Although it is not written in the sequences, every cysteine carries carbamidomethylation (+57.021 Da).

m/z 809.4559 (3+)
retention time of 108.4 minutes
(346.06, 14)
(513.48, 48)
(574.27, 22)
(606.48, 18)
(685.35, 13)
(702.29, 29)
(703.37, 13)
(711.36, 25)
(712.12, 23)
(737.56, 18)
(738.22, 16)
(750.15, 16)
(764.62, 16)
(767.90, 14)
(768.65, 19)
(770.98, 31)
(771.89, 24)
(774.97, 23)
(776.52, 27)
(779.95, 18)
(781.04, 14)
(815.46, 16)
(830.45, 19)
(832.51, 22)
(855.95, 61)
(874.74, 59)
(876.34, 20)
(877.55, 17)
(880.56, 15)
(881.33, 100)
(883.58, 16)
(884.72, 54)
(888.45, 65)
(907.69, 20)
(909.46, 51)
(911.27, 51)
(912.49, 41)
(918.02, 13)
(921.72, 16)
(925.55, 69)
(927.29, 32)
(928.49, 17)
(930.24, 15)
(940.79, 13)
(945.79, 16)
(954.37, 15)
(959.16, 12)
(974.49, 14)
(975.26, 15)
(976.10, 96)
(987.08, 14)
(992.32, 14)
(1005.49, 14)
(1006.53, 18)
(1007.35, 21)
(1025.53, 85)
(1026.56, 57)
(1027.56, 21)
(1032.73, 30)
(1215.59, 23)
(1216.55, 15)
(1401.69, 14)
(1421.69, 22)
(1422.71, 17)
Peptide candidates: {"DTFLTGEKIPLWPLLQKGRDV": 0.99}
Modified residues: none
Calculated monoisotopic mass: 2425.3369 Da
Intensity explained: 30%
Backbone bonds with an ion: 9 of 20
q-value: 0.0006
Protein match: Lysophospholipase 1 (plb1, P78854)
Protein positions: 404-424
Organism: Schizosaccharomyces pombe
Neutral mass: 2425.346 Da
Peak annotations:
(346.06, 14) = b3-H2O
(513.48, 48) = y9++
(574.27, 22) = y5
(606.48, 18) = y10++
(685.35, 13) = y6-NH3
(702.29, 29) = y6
(703.37, 13) = y6 isotope
(711.36, 25) = y12++
(712.12, 23) = unknown
(737.56, 18) = y19+++
(738.22, 16) = unknown
(750.15, 16) = b13++
(764.62, 16) = unknown
(767.90, 14) = y13++
(768.65, 19) = unknown
(770.98, 31) = unknown
(771.89, 24) = unknown
(774.97, 23) = unknown
(776.52, 27) = unknown
(779.95, 18) = unknown
(781.04, 14) = unknown
(815.46, 16) = y7
(830.45, 19) = unknown
(832.51, 22) = unknown
(855.95, 61) = unknown
(874.74, 59) = unknown
(876.34, 20) = unknown
(877.55, 17) = unknown
(880.56, 15) = unknown
(881.33, 100) = unknown
(883.58, 16) = unknown
(884.72, 54) = unknown
(888.45, 65) = unknown
(907.69, 20) = unknown
(909.46, 51) = unknown
(911.27, 51) = unknown
(912.49, 41) = unknown
(918.02, 13) = b16-H2O++
(921.72, 16) = unknown
(925.55, 69) = unknown
(927.29, 32) = b16++
(928.49, 17) = unknown
(930.24, 15) = unknown
(940.79, 13) = unknown
(945.79, 16) = unknown
(954.37, 15) = unknown
(959.16, 12) = unknown
(974.49, 14) = unknown
(975.26, 15) = unknown
(976.10, 96) = unknown
(987.08, 14) = unknown
(992.32, 14) = unknown
(1005.49, 14) = b9
(1006.53, 18) = unknown
(1007.35, 21) = unknown
(1025.53, 85) = y9
(1026.56, 57) = y9 isotope
(1027.56, 21) = unknown
(1032.73, 30) = unknown
(1215.59, 23) = b11
(1216.55, 15) = b11 isotope
(1401.69, 14) = b12
(1421.69, 22) = y12
(1422.71, 17) = y12 isotope

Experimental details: The analysed material came from Schizosaccharomyces pombe OY26. Experimental condition: strain: oy26; material: whole cell lysate; extract: in-gel digest with AspN. Enzyme used for proteolysis: Asp-N. Spectra were acquired by CID fragmentation; the instrument was LTQ Orbitrap Elite. MS2 resolution: low (0.5 m/z tolerance).